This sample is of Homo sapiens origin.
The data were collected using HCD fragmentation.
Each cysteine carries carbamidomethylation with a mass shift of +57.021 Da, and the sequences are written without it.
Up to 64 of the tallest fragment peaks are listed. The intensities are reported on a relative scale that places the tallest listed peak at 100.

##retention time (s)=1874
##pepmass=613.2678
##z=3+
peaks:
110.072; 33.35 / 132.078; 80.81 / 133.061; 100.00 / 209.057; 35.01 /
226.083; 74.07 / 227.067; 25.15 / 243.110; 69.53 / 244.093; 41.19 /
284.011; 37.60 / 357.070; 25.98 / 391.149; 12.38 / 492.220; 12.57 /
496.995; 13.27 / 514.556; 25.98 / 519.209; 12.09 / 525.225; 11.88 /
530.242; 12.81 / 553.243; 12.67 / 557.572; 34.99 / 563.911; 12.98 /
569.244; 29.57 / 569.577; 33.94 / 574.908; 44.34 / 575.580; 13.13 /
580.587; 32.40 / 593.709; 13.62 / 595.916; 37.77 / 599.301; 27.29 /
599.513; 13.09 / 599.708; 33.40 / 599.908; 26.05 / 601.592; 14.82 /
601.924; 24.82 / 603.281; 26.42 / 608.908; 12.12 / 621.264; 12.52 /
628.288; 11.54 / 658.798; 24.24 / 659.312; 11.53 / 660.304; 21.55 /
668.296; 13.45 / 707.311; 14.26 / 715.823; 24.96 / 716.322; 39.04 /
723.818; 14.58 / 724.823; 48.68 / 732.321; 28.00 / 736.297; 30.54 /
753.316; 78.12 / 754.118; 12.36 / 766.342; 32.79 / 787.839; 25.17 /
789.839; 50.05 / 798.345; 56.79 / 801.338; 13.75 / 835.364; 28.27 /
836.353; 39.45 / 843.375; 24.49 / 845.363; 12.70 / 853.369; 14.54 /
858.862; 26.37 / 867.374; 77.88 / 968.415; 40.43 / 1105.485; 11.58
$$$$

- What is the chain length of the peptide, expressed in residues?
  It has 15 residues.

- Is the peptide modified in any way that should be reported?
  Yes. Modification entry: oxidation on M3.

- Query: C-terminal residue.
  Asparagine, i.e. N.

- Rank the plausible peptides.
  NQM[+15.9949]ETLHSQPHQEEN
Est. probability: 99%

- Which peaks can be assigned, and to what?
  immonium H	110.072
y1	133.061
b2-NH3	226.083
b2	243.110
y2-H2O	244.093
y3	391.149
PHQE internal	492.220
y4	519.209
y9²⁺	553.243
PHQEE internal	621.264
b11²⁺	660.304
b12-NH3²⁺	715.823
y12-NH3²⁺	716.322
y12²⁺	724.823
y6-NH3	736.297
y6	753.316
y13-CH4SO²⁺	766.342
y13-NH3²⁺	789.839
y13²⁺	798.345
b14²⁺	853.369
y8	968.415
y9	1105.485

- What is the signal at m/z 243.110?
  That's b2 at m/z 243.110, in other words the first 2 residues (NQ), charge 1+.

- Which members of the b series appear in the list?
  b2, b11 and b14.